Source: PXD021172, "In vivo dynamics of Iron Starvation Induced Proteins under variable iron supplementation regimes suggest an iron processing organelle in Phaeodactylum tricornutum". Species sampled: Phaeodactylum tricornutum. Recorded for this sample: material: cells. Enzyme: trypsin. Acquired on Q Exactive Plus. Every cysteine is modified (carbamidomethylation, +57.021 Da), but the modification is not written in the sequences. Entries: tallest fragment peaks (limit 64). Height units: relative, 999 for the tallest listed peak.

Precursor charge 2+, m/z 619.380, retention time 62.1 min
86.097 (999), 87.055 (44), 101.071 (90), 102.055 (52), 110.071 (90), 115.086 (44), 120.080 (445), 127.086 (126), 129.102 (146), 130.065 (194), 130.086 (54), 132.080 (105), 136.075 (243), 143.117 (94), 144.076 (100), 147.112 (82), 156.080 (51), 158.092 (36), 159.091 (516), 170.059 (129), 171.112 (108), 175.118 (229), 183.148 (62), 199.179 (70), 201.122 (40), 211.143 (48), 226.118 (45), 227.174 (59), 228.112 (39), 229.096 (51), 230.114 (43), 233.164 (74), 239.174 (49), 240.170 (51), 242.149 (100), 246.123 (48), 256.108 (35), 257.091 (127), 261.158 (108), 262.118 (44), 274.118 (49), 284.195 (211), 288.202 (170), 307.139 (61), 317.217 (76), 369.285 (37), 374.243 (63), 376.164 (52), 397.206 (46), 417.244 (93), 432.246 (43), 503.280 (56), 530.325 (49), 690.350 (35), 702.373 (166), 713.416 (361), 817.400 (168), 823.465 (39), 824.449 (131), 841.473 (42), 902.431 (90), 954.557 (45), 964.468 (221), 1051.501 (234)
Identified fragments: y1 +K at 147.112, y3 +GL at 317.217, y4 +D at 432.246, y5 +A at 503.280, y7 +PL at 713.416, y8 +Q at 841.473, y9 +L at 954.557, b2 +IG at 171.112, b3 +L at 284.195, y1-H2O at 129.102, y1-NH3 at 130.086, y8-H2O at 823.465, y8-NH3 at 824.449, a2 at 143.117, internal PLAD at 397.206, L/I immonium at 86.097, Q immonium at 101.071
Candidate peptides:
#1 IGLLQPLADGLK | almost certain, 99%
Mods: none
Elemental formula: C57H100N14O16
Monoisotopic mass: 1236.7442 Da
Bond coverage: 8 of 11
Protein match: NADH-ubiquinone oxidoreductase chain 1 (nad1, F1DGP3)
Specificity: one end was not made by the enzyme